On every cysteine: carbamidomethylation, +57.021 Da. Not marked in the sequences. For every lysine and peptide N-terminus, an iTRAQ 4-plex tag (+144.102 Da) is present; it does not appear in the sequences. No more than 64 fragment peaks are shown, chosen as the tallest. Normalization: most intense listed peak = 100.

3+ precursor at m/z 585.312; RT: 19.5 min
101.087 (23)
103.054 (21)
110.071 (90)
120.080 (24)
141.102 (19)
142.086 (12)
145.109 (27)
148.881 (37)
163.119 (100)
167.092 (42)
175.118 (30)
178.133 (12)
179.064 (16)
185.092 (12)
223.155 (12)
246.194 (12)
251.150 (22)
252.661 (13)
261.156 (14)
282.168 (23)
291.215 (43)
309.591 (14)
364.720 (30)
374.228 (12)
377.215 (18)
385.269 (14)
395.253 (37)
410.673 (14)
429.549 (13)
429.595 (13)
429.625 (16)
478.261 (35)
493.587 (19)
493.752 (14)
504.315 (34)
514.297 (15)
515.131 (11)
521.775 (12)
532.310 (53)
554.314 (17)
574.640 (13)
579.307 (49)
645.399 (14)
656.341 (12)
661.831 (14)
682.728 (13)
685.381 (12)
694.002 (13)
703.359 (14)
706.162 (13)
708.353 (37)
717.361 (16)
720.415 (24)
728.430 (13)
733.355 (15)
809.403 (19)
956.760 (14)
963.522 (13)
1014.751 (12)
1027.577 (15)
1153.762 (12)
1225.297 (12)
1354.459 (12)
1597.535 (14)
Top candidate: HIHITQATETTTTR (confidence 99%)
Modified residues: only the fixed ones
Elemental formula: C71[13C]3H124N23[15N]O25
Monoisotopic mass: 1752.9240 Da
Explained intensity: 38%
Backbone bonds with an ion: 10 of 13
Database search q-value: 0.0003
Source protein: Clathrin interactor 1 (CLINT1, Q14677)
Taxon: Homo sapiens
Ion assignments: 110.071 -> immonium H | 532.310 -> b3 | 579.307 -> y5 | 708.353 -> y6 | 395.253 -> b2 | 478.261 -> y4 | 504.315 -> a3 | 364.720 -> b5-H2O^2 | 175.118 -> y1 | 145.109 -> intact tag | 282.168 -> b1 | 809.403 -> y7 | 377.215 -> y3 | 514.297 -> b3-H2O | 645.399 -> b4 | 728.430 -> b5-H2O

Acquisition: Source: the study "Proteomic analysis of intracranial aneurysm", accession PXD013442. In terms of species, the sample is from Homo sapiens. Sample details: material: brain vessel tissue; groups in itraq mix: control and three intracranial aneurysm subgroups (pooled). Peptides were produced with trypsin as the protease. Peptides were fragmented with HCD and the spectra were recorded on LTQ Orbitrap.